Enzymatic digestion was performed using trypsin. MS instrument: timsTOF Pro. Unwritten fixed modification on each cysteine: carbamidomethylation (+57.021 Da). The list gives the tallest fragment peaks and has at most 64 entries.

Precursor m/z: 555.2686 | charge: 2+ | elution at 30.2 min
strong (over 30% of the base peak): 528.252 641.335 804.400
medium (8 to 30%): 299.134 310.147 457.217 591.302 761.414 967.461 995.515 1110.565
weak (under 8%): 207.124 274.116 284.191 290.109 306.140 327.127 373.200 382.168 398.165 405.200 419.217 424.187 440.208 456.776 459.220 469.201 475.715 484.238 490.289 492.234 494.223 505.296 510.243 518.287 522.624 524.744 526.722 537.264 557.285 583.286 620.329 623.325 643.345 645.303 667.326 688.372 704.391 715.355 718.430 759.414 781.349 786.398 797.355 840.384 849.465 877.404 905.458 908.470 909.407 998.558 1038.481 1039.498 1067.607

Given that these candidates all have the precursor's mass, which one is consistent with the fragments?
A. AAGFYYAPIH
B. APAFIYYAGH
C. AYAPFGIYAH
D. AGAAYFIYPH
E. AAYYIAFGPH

The answer is E. Tally of matched b and y ions: 3 for A, 0 for B, 2 for C, 0 for D and 9 for E.

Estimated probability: 99%
Fragment ions:
306.140 b(3)
310.147 y(3)
398.165 int(AYY)
457.217 y(4)
469.201 b(4)
484.238 y(8)(2+)
528.252 y(5)
641.335 y(6)
804.400 y(7)
967.461 y(8)
1038.481 y(9)